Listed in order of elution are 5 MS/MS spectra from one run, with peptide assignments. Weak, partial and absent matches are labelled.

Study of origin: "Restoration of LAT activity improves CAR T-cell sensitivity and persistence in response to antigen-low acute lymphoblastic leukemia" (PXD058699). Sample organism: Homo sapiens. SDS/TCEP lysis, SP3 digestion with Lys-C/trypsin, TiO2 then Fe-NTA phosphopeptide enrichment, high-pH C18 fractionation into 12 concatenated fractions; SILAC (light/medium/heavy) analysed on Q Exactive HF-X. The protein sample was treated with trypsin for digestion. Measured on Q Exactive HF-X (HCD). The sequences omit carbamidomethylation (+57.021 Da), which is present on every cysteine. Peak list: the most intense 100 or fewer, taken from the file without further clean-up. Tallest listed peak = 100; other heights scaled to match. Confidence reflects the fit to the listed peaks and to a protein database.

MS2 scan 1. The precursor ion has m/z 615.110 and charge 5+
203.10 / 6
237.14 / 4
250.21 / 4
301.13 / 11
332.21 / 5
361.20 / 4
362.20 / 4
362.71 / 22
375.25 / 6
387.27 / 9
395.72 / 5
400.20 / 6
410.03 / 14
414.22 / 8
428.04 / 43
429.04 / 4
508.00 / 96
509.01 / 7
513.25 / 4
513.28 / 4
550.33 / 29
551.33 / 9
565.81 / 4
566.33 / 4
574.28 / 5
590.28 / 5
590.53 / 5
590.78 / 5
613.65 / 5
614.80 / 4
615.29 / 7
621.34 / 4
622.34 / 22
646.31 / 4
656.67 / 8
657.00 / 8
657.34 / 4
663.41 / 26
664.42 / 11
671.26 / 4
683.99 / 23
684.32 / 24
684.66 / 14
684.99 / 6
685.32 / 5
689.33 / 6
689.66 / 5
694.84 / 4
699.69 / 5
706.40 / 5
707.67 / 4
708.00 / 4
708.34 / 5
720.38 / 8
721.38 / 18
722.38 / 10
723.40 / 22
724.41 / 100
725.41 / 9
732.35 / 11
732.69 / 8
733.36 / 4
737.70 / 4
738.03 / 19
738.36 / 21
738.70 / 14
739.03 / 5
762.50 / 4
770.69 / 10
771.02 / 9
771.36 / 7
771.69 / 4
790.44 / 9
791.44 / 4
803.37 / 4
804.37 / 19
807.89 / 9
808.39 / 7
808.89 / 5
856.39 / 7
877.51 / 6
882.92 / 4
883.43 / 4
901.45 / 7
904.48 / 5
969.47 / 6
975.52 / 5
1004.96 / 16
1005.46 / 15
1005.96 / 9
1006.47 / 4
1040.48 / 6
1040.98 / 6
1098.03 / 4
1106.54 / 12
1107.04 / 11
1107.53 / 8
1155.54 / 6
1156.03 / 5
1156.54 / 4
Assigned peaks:
250.21 y2 +VK[Label:2H(4)]
387.27 y3 +H
550.33 y4 +Y
663.41 y5 +I
332.21 y5^2
877.51 y7 +DV
646.31 b17^3
689.33 b18^3 +E
1098.03 b19^2 +E
732.35 b19^3
1155.54 b20^2 +D
770.69 b20^3
856.39 b7-18
1106.54 b20-98^2
551.33 y4+i
664.42 y5+i
689.66 b18^3+i
732.69 b19^3+i
771.02 b20^3+i
771.36 b20^3+2i
771.69 b20^3+3i
1107.04 b20-98^2+i
1156.03 b20^2+i
1156.54 b20^2+2i
Peptide call: K[Label:2H(4)]APS[Phospho]R[Label:13C(6)]DEPCSSTSR[Label:13C(6)]PALEEDVIYHVK[Label:2H(4)]
Conf.: good
PTMs: a SILAC label on K1, phosphorylation on S4, a heavy SILAC label on R5, a heavy SILAC label on R14 and a SILAC label on K26 | Species: Homo sapiens | Residues the ladder does not order: K1-L17, V25-K26

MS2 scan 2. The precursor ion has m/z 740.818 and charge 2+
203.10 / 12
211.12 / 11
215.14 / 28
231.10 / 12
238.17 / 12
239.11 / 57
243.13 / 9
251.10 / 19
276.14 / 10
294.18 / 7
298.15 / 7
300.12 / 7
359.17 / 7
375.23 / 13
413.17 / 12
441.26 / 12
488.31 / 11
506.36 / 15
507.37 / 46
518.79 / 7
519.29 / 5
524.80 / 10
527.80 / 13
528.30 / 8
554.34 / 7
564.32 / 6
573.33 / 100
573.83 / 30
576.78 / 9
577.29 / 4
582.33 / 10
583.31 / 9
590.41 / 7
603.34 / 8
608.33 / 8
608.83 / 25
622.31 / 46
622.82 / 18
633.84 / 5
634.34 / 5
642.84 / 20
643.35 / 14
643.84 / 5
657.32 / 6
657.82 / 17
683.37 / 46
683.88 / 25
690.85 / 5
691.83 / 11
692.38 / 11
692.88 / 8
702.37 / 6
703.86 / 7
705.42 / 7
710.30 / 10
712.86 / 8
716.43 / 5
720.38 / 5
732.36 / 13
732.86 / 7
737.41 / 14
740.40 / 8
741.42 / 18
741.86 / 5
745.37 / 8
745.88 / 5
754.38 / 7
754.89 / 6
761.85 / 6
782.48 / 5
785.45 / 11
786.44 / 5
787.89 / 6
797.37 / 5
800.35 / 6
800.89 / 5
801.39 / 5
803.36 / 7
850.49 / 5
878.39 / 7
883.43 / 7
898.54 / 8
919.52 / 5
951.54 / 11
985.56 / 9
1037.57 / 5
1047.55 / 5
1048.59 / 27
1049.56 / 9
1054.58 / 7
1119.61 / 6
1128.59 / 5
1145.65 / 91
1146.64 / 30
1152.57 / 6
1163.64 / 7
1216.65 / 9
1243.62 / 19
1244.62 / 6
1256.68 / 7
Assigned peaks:
238.17 y2 +SK[Label:2H(4)]
375.23 y3 +H
488.31 y4 +I
603.34 y5 +D
716.43 y6 +L
883.43 y7 +S[Phospho]
231.10 b2 +TE
785.45 y7-98
898.54 y8-98
985.56 y9-98
1152.57 y10-98
576.78 y10-98^2
300.12 b3-98
203.10 a2
691.83 p-98^2
577.29 y10-98^2+i
Peptide call: TES[Phospho]SLS[Phospho]LDIHSK[Label:2H(4)]
Conf.: good
PTMs: phosphorylation on S3, phosphorylation on S6 and a SILAC label on K12 | Species: Homo sapiens | Residues the ladder does not order: T1-E2, S3-L5, S11-K12

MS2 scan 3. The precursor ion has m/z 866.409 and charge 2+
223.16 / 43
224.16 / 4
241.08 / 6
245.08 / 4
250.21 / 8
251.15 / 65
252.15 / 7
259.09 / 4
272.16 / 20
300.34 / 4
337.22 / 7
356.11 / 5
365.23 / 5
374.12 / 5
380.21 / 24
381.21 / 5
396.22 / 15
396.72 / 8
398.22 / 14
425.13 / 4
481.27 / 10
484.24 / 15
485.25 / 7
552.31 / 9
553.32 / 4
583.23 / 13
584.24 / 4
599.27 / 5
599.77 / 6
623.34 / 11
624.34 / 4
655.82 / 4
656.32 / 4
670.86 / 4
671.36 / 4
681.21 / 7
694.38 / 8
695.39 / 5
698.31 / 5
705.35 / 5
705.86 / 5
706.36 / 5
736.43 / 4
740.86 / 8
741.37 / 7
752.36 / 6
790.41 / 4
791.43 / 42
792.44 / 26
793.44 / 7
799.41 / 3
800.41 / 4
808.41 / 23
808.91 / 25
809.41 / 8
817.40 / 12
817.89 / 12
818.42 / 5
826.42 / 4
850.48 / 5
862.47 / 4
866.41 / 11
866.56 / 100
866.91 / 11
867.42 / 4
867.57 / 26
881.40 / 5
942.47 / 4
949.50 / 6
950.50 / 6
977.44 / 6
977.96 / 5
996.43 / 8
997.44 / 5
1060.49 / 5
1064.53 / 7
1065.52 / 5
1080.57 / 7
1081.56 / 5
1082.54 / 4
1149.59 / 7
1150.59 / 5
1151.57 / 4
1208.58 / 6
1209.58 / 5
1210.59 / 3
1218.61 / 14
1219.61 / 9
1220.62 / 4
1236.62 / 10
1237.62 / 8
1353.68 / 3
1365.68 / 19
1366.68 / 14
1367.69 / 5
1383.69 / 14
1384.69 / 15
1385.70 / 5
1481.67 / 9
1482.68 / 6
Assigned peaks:
337.22 y2 +WK[Label:2H(4)]
481.27 y4 +GS
552.31 y5 +A
623.34 y6 +A
736.43 y7 +L
850.48 y8 +N
1080.57 y10 +TE
1481.67 y13 +FSS[Phospho]
251.15 b2 +HL
398.22 b3 +F
698.31 b13^2
1149.59 y11-98
1236.62 y12-98
1383.69 y13-98
380.21 b3-18
1082.54 b10-98
223.16 a2
866.41 p^2
224.16 a2+i
252.15 b2+i
381.21 b3-18+i
553.32 y5+i
624.34 y6+i
866.91 p^2+i
867.42 p^2+2i
1150.59 y11-98+i
1237.62 y12-98+i
1384.69 y13-98+i
1482.68 y13+i
Peptide call: HLFSS[Phospho]TENLAAGSWK[Label:2H(4)]
Conf.: tentative
Lower-ranked matches: HLFS[Phospho]STENLAAGSWK[Label:2H(4)], tentative
Localization is not certain.
Species: Homo sapiens

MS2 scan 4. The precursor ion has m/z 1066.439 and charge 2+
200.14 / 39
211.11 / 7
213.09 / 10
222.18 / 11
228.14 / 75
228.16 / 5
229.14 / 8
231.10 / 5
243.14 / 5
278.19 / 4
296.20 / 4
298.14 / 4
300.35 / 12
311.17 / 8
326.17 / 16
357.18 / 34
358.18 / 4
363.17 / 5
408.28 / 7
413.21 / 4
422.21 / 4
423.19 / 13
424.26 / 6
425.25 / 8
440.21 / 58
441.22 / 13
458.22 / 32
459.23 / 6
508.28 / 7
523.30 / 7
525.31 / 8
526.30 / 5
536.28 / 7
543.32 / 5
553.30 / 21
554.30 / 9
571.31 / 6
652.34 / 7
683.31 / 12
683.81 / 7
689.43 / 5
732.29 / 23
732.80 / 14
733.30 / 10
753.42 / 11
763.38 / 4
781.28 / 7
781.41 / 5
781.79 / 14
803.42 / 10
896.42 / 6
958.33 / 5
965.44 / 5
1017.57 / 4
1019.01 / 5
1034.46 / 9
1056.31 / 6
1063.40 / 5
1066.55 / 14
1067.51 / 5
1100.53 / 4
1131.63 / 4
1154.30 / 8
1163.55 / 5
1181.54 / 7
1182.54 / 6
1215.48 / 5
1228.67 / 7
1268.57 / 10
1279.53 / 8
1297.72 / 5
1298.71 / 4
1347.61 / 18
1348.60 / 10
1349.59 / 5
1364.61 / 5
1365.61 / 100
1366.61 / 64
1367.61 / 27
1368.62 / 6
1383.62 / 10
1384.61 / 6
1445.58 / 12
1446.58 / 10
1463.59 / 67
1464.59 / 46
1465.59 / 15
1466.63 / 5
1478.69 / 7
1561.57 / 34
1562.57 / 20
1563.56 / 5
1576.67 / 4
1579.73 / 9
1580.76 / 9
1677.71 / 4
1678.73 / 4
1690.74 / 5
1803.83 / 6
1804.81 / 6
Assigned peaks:
222.18 y2 +AK[Label:2H(4)]
408.28 y4 +SV
523.30 y5 +D
652.34 y6 +E
896.42 y8 +DE
1561.57 y13
781.28 y13^2
228.14 b2 +NL
357.18 b3 +E
458.22 b4 +T
571.31 b5 +L
763.38 y7-18
965.44 y9-98
1463.59 y13-98
732.29 y13-98^2
1576.67 y14-98
1677.71 y15-98
211.11 b2-17
440.21 b4-18
553.30 b5-18
200.14 a2
213.09 int(ET-18)
231.10 int(ET)
243.14 int(LE)
229.14 b2+i
358.18 b3+i
441.22 b4-18+i
459.23 b4+i
554.30 b5-18+i
732.80 y13-98^2+i
733.30 y13-98^2+2i
1464.59 y13-98+i
1465.59 y13-98+2i
1562.57 y13+i
1563.56 y13+2i
Peptide call: NLETLPSFS[Phospho]S[Phospho]DEEDSVAK[Label:2H(4)]
Conf.: tentative
Lower-ranked matches: NLETLPS[Phospho]FSS[Phospho]DEEDSVAK[Label:2H(4)], tentative; NLETLPS[Phospho]FS[Phospho]SDEEDSVAK[Label:2H(4)], speculative
Localization is not certain.
Species: Homo sapiens

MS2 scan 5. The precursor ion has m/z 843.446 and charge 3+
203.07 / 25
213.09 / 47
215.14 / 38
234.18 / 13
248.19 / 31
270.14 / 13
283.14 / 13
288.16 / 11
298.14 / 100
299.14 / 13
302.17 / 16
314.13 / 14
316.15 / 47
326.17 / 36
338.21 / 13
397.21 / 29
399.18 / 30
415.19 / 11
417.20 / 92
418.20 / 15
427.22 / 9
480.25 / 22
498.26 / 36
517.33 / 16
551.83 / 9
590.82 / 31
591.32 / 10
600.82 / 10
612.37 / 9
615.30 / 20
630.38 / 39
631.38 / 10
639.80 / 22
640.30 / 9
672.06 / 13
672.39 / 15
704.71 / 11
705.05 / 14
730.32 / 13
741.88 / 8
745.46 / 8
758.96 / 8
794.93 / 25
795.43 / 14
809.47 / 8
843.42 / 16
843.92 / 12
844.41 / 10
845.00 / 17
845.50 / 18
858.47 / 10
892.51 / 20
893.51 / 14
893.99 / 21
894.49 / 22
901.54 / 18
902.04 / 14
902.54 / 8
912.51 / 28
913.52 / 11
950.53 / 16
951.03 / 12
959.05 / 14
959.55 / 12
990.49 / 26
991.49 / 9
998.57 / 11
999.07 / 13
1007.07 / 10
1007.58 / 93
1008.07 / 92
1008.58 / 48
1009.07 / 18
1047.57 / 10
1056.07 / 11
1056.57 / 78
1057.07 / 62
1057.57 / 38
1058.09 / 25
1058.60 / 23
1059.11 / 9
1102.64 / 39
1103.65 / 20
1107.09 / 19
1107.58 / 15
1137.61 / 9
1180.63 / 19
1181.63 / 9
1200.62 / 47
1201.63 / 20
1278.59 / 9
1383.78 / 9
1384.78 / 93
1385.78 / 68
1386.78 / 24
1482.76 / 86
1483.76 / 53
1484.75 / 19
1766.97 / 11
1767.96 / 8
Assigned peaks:
248.19 y2 +PK[Label:2H(4)]
415.19 y3 +S[Phospho]
615.30 y5 +SI
990.49 y8 +FLD
1482.76 y13
741.88 y13^2
858.47 y15^2 +TK[Label:2H(4)]
893.99 y16^2 +A
950.53 y17^2 +I
1056.57 y19^2 +PD
1107.09 y20^2 +T
203.07 b2 +DS
316.15 b3 +I
417.20 b4 +T
517.33 y5-98
892.51 y8-98
1102.64 y10-98
551.83 y10-98^2
1384.78 y13-98
758.96 y14-98^2
809.47 y15-98^2
901.54 y17-98^2
959.05 y18-98^2
1007.58 y19-98^2
1047.57 y19-18^2
298.14 b3-18
399.18 b4-18
288.16 a3
213.09 int(PD)
215.14 int(IT)
234.18 int(TK[Label:2H(4)])
283.14 int(PGQ)
302.17 int(SIT)
314.13 int(TPD)
326.17 int(PDI)
397.21 int(PDIA)
427.22 int(ITPD)
498.26 int(PDIAT)
630.38 int(PDIATK[Label:2H(4)])
299.14 b3-18+i
418.20 b4+i
631.38 int(PDIATK[Label:2H(4)])+i
893.51 y8-98+i
894.49 y16^2+i
951.03 y17^2+i
959.55 y18-98^2+i
991.49 y8+i
1008.07 y19-98^2+i
1008.58 y19-98^2+2i
1057.07 y19^2+i
1057.57 y19^2+2i
1103.65 y10-98+i
1107.58 y20^2+i
1385.78 y13-98+i
1386.78 y13-98+2i
1483.76 y13+i
1484.75 y13+2i
Peptide call: DSITPDIATK[Label:2H(4)]PGQPLFLDSIS[Phospho]PK[Label:2H(4)]
Conf.: firm
PTMs: a SILAC label on K10, phosphorylation on S21 and a SILAC label on K23 | Species: Homo sapiens | Residues the ladder does not order: D1-S2, P5-D6, T9-K10, P11-L15, F16-D18, S19-I20, P22-K23